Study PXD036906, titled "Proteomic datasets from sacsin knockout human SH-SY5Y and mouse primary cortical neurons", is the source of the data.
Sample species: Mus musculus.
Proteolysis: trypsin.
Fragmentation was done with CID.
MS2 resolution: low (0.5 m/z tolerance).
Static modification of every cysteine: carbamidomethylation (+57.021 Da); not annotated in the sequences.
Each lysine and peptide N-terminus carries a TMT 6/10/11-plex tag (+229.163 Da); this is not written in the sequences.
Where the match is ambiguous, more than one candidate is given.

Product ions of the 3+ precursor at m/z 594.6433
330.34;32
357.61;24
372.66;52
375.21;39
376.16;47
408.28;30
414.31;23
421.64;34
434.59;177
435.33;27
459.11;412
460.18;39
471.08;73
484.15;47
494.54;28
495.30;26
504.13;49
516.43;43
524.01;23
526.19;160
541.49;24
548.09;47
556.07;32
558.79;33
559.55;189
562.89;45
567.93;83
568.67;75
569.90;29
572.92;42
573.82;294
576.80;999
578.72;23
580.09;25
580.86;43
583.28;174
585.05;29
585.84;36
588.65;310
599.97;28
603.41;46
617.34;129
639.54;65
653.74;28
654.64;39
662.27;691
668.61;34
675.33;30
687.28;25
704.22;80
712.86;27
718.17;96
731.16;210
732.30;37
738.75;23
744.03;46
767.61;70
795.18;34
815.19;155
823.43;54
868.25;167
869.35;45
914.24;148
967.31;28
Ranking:
1. NDPMGAVHNIESLR, probability 99%
Molecular formula: C72[13C]4H125N22[15N]O24S | Theoretical neutral mass: 1780.9093 Da | Cleavages seen: 9 of 13 | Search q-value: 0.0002 | Organism: Mus musculus
Annotation: y12^2+ (662.27), b2 (459.11), prec-18^3+ (588.65), y6 (731.16), y7^2+ (434.59), b9^2+ (583.28), y7 (868.25), b8^2+ (526.19), b6 (815.19), b7 (914.24), y5 (617.34), b11^2+ (704.22), y4 (504.13), y8^2+ (484.15), y10^2+ (548.09), y7 iso1 (869.35), b2 iso1 (460.18), y6 iso1 (732.30), b3 (556.07), y8 (967.31)